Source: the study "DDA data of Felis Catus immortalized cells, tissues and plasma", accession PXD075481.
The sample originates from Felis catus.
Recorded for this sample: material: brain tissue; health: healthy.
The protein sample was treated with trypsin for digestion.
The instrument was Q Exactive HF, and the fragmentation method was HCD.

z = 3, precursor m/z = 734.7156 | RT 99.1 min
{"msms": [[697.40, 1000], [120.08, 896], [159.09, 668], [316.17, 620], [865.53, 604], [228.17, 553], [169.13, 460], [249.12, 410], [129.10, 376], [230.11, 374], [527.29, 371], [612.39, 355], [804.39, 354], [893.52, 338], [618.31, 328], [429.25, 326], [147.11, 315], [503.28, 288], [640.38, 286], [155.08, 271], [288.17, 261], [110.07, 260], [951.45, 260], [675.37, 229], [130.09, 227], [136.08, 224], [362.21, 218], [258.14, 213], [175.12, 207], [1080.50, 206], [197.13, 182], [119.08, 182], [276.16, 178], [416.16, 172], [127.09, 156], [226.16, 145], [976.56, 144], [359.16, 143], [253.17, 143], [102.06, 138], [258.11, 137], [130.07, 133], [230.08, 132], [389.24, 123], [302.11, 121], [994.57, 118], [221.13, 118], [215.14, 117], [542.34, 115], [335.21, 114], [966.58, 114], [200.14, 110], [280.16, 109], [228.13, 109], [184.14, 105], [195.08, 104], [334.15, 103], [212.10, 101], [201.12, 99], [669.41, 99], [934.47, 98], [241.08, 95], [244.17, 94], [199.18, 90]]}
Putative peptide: LREQIGPVTQEFWDNLEK
Posterior probability: 0.99
Close rivals: nothing close
Modified residues: none
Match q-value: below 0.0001
Protein: Apolipoprotein A-I (APOA1, A0ABI7YH13)
Measured neutral mass: 2201.125 Da
Assignments:
697.40  b6
120.08  imm. F
159.09  imm. W
865.53  a8
169.13  internal PV-28
129.10  y1-18
230.11  internal TQ
527.29  b4
612.39  a5
804.39  y6
893.52  b8
618.31  y5
147.11  y1
503.28  y4
640.38  b5
155.08  internal GP
951.45  y7
130.09  y1-17
258.14  y2-18
1080.50  y8
197.13  internal PV
276.16  y2
416.16  internal WDN
127.09  b2-17(2+)
976.56  b9-18
359.16  internal TQE
253.17  b2-17
102.06  imm. E
258.11  internal EQ
230.08  internal DN
389.24  y3
302.11  internal WD
994.57  b9
966.58  a9
200.14  internal NL-28
228.13  internal NL
334.15  internal FW
212.10  internal TQ-18
201.12  internal VT